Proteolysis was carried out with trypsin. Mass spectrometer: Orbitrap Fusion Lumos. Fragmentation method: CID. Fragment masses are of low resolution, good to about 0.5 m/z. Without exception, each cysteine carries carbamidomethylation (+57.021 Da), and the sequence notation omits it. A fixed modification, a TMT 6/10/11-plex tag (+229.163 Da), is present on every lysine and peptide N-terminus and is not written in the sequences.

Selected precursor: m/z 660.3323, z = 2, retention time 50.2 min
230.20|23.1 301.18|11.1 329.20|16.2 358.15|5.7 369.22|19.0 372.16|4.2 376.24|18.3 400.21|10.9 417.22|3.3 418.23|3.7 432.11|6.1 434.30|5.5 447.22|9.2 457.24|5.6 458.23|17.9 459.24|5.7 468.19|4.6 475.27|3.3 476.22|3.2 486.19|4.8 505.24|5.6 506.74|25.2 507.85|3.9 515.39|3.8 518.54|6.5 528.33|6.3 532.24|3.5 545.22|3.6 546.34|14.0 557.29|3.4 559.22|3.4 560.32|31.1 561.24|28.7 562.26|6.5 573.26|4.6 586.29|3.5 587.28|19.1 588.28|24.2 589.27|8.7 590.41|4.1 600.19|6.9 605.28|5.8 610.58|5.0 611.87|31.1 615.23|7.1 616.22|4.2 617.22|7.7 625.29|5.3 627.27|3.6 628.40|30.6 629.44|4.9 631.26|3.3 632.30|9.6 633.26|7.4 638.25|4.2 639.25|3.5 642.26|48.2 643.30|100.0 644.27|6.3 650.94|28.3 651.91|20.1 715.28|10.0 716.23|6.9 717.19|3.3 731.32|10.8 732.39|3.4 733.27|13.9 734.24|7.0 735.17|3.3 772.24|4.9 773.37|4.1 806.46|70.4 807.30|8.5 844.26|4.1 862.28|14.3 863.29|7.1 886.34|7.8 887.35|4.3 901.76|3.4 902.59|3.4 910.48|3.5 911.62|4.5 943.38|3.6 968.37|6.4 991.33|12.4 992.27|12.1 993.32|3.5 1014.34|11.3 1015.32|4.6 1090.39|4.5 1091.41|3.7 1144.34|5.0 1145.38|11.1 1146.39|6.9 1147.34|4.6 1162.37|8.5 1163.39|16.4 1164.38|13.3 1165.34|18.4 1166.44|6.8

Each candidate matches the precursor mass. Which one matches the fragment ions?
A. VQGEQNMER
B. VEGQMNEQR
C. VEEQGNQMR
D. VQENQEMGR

Answer: C, VEEQGNQMR.

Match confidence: 99%
Marked peaks: y(3)+ at 434.30 | y(5)+ at 605.28 | y(6)+ at 733.27 | y(7)+ at 862.28 | y(8)+ at 991.33 | b(1)+ at 329.20 | b(2)+ at 458.23 | b(3)+ at 587.28 | b(4)+ at 715.28 | b(6)+ at 886.34 | b(7)+ at 1014.34 | b(8)+ at 1145.38 | y(3)-NH3+ at 417.22 | y(5)-NH3+ at 588.28 | y(7)-H2O+ at 844.26 | a(1)+ at 301.18 | a(3)+ at 559.22 | b(2)+ isotope at 459.24 | y(5)-NH3+ isotope at 589.27 | y(6)+ isotope at 734.24 | y(7)+ isotope at 863.29 | b(6)+ isotope at 887.35 | b(7)+ isotope at 1015.32 | b(8)+ isotope at 1146.39